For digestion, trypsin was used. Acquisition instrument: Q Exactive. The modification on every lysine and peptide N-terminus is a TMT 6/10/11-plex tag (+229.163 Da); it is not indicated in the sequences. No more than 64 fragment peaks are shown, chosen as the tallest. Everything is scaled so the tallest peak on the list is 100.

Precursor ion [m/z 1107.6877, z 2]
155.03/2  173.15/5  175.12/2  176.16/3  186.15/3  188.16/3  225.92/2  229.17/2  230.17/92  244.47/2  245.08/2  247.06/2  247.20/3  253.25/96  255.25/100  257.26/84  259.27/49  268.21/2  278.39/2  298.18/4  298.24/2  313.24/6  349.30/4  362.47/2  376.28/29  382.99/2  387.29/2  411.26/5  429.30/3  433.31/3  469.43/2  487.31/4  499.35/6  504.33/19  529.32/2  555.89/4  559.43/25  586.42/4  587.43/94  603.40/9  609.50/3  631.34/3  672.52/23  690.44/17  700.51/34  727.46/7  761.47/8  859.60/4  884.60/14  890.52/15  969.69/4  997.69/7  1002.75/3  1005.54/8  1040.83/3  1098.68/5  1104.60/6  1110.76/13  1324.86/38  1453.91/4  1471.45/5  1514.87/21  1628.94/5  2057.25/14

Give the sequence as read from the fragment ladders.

Charge 2+ and m/z 1107.6877 put the neutral mass of the precursor at 2213.361 Da.

y ions in order from the C-terminus, measured from water plus a proton (19.018):
y1 376.28: +357.26 = K(+229.16)
y2 504.33: +128.05 = Q
y3 603.40: +99.07 = V
y4 690.44: +87.04 = S
y5 761.47: +71.03 = A
y6 890.52: +129.05 = E
y7 1005.54: +115.02 = D
y8 1104.60: +99.06 = V
y? 1514.87: +410.27 = a stretch that the mass alone does not identify
Interval from the last y ion to the full peptide (MH+): 699.50 = a gap, perhaps K(+229.16) + L/I, after taking off the terminal +229.16

For the b series, read from the N-terminus and start from a proton (1.007):
b1 587.43: +586.42 = K(+229.16) with the terminal +229.16
b2 700.51: +113.08 = L/I
b4 884.60: +184.09 = a gap, perhaps P + S
b5 997.69: +113.09 = L/I
b6 1110.76: +113.07 = L/I
b8 1324.86: +214.10 = a gap, perhaps D + V
b9 1453.91: +129.05 = E

From these steps alone: KL{184.09}LLVDEASVQK. Mass does not tell L from I, so L stands for either.

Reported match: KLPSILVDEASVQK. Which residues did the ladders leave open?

- PS: calculated 184.085, observed 184.09
Calculated mass 2213.360 Da; observed 2213.361 Da.

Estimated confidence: 0.99
Peak assignments: y1 (376.28), y2 (504.33), y3 (603.40), y4 (690.44), y5 (761.47), y6 (890.52), y7 (1005.54), y8 (1104.60), y12 (1514.87), b1 (587.43), b2 (700.51), b4 (884.60), b5 (997.69), b6 (1110.76), b8 (1324.86), b9 (1453.91), b9^2+ (727.46), y2-NH3 (487.31), a1 (559.43), a2 (672.52), a5 (969.69), precursor-H2O^2+ (1098.68), internal DE (245.08), internal LPS (298.18), internal LPSI (411.26), cleaved tag (230.17)